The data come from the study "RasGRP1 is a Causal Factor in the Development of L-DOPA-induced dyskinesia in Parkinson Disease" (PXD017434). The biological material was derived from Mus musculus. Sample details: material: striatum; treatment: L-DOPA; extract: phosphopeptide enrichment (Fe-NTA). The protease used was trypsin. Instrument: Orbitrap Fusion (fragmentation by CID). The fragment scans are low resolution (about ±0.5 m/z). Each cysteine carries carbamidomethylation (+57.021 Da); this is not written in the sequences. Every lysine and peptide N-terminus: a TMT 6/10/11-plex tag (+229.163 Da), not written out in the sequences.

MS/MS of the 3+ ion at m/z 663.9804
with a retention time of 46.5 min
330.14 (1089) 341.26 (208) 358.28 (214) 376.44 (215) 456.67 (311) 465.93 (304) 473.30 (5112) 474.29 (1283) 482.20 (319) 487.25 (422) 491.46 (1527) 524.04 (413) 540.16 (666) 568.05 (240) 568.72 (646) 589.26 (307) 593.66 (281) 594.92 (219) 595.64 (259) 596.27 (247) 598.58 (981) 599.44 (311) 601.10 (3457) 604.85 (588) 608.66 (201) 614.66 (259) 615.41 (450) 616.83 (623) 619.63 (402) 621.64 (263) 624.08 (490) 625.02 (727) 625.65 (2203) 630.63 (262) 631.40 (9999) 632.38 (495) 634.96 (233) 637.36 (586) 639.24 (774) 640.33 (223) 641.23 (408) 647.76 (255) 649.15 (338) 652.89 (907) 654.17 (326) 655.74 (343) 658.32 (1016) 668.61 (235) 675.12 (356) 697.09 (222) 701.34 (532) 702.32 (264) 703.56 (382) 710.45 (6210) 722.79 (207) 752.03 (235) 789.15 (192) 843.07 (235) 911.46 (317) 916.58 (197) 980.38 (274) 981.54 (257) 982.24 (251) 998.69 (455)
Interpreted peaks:
473.30 y(2) +PK
911.46 y(5) +PCT(ph)
487.25 b(2) +QE
491.46 b(7)-H3PO4(2+)
710.45 b(10)-H3PO4(2+)
330.14 a(1) or b(4)(2+)
631.40 prec-H3PO4(3+)
658.32 prec-H2O(3+)
474.29 y(2)+i
Ranked matches: {"QEATPRS(ph)PCT(ph)PK": "55%", "QEAT(ph)PRSPCT(ph)PK": "40%"}
Too few site-determining ions to place the modification firmly.
Protein: Microtubule-associated protein 1A (Map1a, Q9QYR6)
Protein positions: 1153-1164
Organism: Mus musculus